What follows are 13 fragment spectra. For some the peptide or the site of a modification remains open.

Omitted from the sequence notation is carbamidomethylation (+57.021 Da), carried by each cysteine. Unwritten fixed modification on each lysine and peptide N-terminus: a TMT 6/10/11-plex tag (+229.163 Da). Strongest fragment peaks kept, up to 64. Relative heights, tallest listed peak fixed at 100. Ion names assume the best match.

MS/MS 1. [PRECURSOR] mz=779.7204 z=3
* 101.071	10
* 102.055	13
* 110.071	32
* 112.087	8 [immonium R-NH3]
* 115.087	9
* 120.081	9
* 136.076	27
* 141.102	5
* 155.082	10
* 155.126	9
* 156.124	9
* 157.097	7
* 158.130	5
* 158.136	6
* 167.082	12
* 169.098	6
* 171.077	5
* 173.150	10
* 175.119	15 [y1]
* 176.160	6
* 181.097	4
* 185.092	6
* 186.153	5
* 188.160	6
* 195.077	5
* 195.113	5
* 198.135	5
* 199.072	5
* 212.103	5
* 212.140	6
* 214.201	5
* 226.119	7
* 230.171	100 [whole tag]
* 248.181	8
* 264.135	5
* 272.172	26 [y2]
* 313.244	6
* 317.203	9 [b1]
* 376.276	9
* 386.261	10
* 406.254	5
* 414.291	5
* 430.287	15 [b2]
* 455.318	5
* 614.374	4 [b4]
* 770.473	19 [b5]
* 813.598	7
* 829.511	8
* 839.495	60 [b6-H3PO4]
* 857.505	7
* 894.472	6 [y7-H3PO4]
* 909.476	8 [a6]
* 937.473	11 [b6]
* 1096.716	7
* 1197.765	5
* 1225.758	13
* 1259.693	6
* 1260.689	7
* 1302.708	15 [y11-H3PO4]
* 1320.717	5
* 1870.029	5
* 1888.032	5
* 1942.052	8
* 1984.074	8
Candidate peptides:
#1 SLPSRS[Phospho]PPITPNWRS[Phospho]PR, moderate
#2 SLPSRSPPIT[Phospho]PNWRS[Phospho]PR, very weak
Too few site-determining ions to place the modification firmly.
Protein: Tyrosine-protein phosphatase non-receptor type 3 (PTPN3, P26045) | Location: 367-383 | Protein's organism: Homo sapiens

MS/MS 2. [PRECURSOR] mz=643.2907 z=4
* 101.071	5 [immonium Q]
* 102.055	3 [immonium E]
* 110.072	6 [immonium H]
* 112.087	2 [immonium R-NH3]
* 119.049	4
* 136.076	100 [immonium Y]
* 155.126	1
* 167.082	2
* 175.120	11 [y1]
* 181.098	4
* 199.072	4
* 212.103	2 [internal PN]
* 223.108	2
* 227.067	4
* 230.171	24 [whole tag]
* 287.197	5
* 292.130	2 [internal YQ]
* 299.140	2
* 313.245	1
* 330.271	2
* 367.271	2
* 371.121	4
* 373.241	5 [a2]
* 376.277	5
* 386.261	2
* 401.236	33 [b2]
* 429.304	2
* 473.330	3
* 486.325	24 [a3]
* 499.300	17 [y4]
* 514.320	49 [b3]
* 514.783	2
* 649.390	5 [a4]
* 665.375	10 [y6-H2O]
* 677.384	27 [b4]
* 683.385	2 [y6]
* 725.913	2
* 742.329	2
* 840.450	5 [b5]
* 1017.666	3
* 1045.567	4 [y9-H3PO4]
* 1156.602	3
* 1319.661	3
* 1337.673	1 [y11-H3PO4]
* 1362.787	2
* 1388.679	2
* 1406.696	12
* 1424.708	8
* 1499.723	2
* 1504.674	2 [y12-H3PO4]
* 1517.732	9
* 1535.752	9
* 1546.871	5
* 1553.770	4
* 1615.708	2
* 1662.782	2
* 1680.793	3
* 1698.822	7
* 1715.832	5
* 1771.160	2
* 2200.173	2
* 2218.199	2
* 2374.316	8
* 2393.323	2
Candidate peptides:
#1 GNIYYQS[Phospho]YEHRS[Phospho]PSPNIR, strong
#2 GNIYYQS[Phospho]YEHRSPS[Phospho]PNIR, very weak
Too few site-determining ions to place the modification firmly.
Bonds covered: 7 of 17 | Protein: BCLAF1 and THRAP3 family member 3 (BCLAF3, A2AJT9) | Location: 67-84 | Protein's organism: Homo sapiens | Residues whose order the peaks leave open: G1-N2, Q6-S12, P13-S14, P15-I17

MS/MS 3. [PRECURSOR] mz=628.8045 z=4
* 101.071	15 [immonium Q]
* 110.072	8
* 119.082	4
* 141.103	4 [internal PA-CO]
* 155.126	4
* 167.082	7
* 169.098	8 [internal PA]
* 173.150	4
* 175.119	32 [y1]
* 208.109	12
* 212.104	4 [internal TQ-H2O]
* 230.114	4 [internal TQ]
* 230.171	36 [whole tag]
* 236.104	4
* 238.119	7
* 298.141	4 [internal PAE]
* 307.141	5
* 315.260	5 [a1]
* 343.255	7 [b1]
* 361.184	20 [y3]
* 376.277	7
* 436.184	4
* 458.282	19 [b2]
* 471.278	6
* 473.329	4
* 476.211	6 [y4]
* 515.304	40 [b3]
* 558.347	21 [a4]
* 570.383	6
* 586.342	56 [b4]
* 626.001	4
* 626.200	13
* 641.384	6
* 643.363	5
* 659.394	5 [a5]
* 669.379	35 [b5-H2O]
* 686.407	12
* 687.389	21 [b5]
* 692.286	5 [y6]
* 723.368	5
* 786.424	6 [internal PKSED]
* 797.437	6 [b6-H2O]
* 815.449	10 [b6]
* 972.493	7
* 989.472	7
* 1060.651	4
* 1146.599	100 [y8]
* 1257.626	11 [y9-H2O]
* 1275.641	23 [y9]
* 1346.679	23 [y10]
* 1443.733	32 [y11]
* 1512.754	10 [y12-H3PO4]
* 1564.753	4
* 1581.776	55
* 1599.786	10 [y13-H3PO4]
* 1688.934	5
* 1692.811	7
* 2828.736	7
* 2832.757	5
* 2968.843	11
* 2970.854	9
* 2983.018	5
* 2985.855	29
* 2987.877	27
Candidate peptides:
#1 IDGATQSS[Phospho]PAEPKSEDADR, strong
Bonds covered: 14 of 18 | Protein: Leucine-rich repeat flightless-interacting protein 1 (LRRFIP1, Q32MZ4) | Location: 707-725 | Protein's organism: Homo sapiens | Residues whose order the peaks leave open: S7-S8, P12-K13, S14-E15, A17-D18

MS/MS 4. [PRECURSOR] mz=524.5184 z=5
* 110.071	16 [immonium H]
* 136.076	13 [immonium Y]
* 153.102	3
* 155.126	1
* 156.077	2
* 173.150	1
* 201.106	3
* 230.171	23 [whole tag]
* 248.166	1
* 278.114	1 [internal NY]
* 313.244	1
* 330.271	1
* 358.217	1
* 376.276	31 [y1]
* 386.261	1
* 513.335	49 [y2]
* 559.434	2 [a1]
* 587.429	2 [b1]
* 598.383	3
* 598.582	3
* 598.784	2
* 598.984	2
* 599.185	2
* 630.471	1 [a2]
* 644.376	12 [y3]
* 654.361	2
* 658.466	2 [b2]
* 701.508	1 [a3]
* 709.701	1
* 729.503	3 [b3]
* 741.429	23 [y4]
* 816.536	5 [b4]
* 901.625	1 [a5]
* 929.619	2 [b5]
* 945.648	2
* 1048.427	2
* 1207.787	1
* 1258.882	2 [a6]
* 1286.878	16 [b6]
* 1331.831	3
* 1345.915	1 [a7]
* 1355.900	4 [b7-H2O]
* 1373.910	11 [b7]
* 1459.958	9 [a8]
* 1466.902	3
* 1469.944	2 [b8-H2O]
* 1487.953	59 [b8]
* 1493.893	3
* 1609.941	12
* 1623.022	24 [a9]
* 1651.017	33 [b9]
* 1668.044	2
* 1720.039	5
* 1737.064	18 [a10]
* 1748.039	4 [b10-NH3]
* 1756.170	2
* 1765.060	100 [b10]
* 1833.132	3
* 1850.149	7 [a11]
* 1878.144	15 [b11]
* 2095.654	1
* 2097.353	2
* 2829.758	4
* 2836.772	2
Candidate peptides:
#1 KAASLKSNYNLPMHK, very strong
Bonds covered: 14 of 14 | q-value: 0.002 | Protein: Large ribosomal subunit protein uL4 (RPL4, P36578) | Location: 269-283 | Protein's organism: Homo sapiens | Residues whose order the peaks leave open: none

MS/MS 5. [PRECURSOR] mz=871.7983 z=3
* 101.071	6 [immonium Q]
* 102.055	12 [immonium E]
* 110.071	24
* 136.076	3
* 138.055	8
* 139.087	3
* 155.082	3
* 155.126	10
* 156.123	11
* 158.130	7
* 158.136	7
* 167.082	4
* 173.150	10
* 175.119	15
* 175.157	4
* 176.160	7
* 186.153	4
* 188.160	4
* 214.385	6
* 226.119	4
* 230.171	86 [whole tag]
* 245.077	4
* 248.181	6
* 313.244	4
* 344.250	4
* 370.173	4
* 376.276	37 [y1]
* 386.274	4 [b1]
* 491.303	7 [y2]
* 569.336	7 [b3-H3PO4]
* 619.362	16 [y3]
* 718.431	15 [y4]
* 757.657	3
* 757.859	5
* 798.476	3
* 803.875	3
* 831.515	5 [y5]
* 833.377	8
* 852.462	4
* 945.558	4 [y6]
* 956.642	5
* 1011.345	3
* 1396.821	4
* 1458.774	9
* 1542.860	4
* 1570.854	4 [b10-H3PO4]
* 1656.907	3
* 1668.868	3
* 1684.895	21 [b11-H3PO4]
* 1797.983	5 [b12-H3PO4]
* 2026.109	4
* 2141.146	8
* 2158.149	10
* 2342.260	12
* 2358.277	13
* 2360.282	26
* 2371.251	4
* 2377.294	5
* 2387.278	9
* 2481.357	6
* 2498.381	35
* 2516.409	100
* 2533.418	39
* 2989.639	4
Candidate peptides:
#1 RNS[Phospho]AKGCENLNIVQDK, very strong
Bonds covered: 7 of 15 | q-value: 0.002 | Protein: FMR1-interacting protein NUFIP2 (NUFIP2, Q7Z417) | Location: 228-243 | Protein's organism: Homo sapiens | Residues whose order the peaks leave open: N2-L10

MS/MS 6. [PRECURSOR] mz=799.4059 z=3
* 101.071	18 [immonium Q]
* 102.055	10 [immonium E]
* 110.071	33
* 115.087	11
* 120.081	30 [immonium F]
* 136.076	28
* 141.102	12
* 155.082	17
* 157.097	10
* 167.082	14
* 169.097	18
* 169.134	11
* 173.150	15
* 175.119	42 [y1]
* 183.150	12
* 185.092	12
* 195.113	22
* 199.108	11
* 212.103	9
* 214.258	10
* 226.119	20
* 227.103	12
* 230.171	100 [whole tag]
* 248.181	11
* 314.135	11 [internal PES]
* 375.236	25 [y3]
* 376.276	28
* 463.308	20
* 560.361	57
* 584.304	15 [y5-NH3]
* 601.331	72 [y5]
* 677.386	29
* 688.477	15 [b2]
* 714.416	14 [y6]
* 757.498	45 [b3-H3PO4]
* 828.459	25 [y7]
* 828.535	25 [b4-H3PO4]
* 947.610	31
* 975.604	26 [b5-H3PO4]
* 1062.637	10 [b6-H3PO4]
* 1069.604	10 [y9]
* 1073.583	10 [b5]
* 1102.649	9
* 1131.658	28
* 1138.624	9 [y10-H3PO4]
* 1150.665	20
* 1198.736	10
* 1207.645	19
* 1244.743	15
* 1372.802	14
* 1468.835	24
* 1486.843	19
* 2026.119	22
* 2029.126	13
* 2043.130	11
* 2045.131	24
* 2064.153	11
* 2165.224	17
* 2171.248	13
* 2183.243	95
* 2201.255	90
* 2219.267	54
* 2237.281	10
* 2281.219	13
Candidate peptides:
#1 TKS[Phospho]AFSS[Phospho]LQNIPESLR, strong
Bonds covered: 8 of 15 | Protein: Protein Shroom3 (SHROOM3, Q8TF72) | Location: 658-673 | Protein's organism: Homo sapiens | Residues whose order the peaks leave open: T1-K2, S3-F5, S6-S7, L8-Q9, P12-E13, S14-L15

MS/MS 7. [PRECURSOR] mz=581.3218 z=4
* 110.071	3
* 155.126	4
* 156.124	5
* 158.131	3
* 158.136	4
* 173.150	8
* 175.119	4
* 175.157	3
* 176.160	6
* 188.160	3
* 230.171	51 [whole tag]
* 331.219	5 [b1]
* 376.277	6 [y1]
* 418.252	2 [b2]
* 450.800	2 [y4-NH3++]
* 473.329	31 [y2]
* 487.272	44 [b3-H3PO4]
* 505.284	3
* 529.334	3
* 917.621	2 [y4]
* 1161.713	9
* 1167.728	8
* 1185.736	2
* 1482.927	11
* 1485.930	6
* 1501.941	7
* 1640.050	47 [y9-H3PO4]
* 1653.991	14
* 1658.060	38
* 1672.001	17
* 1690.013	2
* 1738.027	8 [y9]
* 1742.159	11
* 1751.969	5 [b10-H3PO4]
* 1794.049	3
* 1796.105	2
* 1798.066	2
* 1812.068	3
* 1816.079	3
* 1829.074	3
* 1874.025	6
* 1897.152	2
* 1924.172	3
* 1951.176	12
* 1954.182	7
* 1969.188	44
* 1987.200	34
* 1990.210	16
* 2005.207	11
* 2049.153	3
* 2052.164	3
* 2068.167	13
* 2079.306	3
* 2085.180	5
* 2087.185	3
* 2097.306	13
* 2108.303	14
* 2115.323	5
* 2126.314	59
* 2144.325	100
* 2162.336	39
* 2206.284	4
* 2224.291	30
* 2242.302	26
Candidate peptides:
#1 TSS[Phospho]PGQKT[Phospho]KSPK, moderate
#2 TSS[Phospho]PGQKTKS[Phospho]PK, very weak
#3 TSSPGQKT[Phospho]KS[Phospho]PK, very weak
Too few site-determining ions to place the modification firmly.
Protein: Transcription initiation factor TFIID subunit 3 (TAF3, Q5VWG9) | Location: 276-287 | Protein's organism: Homo sapiens

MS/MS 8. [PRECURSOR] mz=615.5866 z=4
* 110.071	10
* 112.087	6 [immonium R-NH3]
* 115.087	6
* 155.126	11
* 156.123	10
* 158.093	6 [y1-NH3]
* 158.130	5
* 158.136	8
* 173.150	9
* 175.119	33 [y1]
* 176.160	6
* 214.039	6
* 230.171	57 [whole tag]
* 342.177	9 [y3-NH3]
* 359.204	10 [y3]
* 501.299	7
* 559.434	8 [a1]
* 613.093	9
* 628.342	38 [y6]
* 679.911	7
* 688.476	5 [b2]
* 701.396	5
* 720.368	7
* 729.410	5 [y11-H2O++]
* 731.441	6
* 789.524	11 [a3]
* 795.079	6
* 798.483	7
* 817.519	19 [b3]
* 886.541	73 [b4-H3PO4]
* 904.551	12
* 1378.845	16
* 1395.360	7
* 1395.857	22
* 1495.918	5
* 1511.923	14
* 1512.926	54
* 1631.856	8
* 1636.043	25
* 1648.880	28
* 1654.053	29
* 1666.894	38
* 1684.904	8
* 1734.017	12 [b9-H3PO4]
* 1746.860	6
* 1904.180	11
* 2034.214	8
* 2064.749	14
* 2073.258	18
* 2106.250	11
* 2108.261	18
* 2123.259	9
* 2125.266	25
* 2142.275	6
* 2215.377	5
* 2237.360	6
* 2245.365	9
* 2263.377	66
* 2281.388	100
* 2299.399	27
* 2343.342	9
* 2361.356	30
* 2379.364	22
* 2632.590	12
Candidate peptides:
#1 KTES[Phospho]PIKLS[Phospho]PATPSR, strong
Bonds covered: 5 of 14 | Protein: ATPase MORC2 (MORC2, Q9Y6X9) | Location: 722-736 | Protein's organism: Homo sapiens | Residues whose order the peaks leave open: K1-T2, S4-S9, P10-T12, P13-S14

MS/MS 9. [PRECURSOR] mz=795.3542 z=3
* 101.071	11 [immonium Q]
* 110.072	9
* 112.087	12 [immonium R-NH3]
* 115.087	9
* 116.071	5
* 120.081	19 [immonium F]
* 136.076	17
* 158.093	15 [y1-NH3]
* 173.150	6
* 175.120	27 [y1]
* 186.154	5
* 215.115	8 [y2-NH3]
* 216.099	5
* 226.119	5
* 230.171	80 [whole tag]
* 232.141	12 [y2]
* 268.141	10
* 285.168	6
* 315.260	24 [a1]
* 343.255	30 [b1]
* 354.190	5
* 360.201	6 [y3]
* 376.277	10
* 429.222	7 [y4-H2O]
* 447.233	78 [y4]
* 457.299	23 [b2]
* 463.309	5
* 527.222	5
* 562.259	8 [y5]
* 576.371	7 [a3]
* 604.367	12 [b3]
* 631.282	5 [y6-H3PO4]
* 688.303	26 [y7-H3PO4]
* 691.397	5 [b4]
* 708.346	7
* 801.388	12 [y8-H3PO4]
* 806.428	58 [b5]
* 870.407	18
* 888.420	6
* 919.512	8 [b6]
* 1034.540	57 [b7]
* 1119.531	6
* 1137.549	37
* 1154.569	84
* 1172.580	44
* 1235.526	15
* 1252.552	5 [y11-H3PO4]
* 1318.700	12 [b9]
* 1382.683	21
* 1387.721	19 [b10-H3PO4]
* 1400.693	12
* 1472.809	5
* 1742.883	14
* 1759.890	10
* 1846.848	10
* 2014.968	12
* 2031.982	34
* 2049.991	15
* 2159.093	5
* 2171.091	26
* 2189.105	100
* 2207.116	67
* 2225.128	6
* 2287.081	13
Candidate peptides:
#1 INFSDLDQRS[Phospho]IGS[Phospho]DSQGR, very strong
Bonds covered: 13 of 17 | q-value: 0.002 | Protein: Pericentriolar material 1 protein (PCM1, Q15154) | Location: 107-124 | Protein's organism: Homo sapiens | Residues whose order the peaks leave open: Q8-R9, S10-S13

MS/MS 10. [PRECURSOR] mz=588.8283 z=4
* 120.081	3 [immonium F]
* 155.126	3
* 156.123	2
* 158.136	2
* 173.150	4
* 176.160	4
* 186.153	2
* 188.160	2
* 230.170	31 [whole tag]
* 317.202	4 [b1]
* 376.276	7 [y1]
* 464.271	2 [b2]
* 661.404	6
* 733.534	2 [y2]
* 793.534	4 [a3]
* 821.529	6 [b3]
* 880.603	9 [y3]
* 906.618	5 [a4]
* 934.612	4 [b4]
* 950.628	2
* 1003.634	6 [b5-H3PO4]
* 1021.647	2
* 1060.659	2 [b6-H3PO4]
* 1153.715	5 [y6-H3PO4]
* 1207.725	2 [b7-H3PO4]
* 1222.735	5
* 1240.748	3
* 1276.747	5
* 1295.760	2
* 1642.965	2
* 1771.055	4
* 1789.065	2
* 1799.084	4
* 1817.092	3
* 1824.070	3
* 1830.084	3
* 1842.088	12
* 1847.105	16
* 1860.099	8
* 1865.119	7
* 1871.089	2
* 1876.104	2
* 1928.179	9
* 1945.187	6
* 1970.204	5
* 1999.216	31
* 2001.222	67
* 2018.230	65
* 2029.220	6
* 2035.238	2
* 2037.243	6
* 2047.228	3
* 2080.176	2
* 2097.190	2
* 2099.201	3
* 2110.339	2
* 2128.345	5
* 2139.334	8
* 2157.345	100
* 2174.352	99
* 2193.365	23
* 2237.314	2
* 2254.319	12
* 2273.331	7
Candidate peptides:
#1 SFKLS[Phospho]GFS[Phospho]FKK, strong
Bonds covered: 7 of 10 | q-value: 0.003 | Protein: Myristoylated alanine-rich C-kinase substrate (MARCKS, P29966) | Location: 163-173 | Protein's organism: Homo sapiens | Residues whose order the peaks leave open: S5-S8

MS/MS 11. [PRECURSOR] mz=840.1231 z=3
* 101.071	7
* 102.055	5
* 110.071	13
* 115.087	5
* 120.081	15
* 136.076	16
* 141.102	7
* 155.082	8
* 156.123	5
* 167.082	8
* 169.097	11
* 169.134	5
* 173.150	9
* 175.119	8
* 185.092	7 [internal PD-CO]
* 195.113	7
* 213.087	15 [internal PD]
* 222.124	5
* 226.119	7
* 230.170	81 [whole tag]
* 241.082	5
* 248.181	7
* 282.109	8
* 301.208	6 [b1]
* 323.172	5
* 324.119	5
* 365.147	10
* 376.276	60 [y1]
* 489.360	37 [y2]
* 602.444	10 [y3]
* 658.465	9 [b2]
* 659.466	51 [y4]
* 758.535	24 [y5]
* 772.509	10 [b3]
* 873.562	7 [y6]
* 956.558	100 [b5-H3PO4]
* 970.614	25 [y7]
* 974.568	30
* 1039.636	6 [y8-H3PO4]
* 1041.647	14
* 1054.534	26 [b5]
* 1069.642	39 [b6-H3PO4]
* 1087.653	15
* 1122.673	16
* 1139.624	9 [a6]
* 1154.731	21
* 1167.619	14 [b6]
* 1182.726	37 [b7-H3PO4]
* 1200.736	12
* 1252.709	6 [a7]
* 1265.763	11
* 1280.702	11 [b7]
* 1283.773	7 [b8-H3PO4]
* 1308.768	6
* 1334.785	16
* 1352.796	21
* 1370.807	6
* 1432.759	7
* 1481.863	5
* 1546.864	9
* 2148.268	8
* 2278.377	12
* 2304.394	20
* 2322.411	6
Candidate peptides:
#1 AKNS[Phospho]DLLTS[Phospho]PDVGLLK, strong
Bonds covered: 13 of 15 | Protein: Transcription factor Jun (JUN, P05412) | Location: 55-70 | Protein's organism: Homo sapiens | Residues whose order the peaks leave open: S4-D5, T8-S9

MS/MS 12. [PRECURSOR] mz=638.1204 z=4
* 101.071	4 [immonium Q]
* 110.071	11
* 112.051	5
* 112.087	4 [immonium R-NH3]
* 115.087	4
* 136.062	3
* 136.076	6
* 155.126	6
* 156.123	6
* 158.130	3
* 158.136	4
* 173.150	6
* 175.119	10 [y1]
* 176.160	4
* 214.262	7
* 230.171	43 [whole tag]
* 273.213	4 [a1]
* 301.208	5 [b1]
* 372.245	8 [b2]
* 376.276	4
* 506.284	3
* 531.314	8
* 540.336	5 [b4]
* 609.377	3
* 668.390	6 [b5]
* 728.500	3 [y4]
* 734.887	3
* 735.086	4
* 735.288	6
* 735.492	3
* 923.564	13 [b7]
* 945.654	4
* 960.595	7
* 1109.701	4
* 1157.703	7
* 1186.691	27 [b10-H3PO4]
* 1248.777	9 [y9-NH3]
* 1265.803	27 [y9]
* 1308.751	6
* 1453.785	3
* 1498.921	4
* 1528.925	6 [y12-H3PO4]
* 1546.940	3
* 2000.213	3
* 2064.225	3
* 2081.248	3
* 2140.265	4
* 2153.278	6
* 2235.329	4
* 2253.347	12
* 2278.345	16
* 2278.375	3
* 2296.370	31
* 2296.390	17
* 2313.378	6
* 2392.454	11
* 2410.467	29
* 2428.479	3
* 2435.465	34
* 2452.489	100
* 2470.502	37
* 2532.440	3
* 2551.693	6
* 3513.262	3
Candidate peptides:
#1 AAPAQVRPPS[Phospho]PGNIRPVKR, strong
Bonds covered: 8 of 18 | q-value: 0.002 | Protein: Ensconsin (MAP7, Q14244) | Location: 356-374 | Protein's organism: Homo sapiens | Residues whose order the peaks leave open: P3-A4, V6-R7, P8-S10, P11-R15, P16-K18

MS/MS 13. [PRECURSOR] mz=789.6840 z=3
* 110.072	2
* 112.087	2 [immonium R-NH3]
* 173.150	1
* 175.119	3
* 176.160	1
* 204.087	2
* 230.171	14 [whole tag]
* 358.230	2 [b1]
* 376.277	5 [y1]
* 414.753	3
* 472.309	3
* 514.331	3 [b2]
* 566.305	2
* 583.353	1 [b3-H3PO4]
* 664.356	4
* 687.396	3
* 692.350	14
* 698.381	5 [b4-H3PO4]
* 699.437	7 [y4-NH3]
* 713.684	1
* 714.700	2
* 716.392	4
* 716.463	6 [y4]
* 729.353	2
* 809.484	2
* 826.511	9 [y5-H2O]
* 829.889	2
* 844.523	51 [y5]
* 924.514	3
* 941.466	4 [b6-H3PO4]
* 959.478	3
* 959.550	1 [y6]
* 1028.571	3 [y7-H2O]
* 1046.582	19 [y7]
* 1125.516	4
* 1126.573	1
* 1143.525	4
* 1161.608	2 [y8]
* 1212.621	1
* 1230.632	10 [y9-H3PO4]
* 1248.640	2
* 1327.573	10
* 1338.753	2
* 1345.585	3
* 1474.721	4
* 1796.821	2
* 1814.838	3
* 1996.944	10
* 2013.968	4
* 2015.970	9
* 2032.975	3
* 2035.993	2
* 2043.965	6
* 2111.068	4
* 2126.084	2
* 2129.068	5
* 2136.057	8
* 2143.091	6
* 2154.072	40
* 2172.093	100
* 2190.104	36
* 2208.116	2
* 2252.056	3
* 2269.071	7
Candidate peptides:
#1 QRS[Phospho]DQDS[Phospho]DSDQPSRK, moderate
#2 QRSDQDS[Phospho]DS[Phospho]DQPSRK, very weak
Too few site-determining ions to place the modification firmly.
Protein: RNA polymerase-associated protein CTR9 homolog (CTR9, Q6PD62) | Location: 1079-1093 | Protein's organism: Homo sapiens

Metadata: Species sampled: Homo sapiens. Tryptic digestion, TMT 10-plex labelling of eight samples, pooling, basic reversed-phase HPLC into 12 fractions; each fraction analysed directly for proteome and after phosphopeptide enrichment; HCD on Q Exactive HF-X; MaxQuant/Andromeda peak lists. For digestion, trypsin was used. For these measurements the instrument was Q Exactive HF-X. These are deconvoluted peaks, so an ion of higher charge, the precursor included, can appear at its 1+ m/z.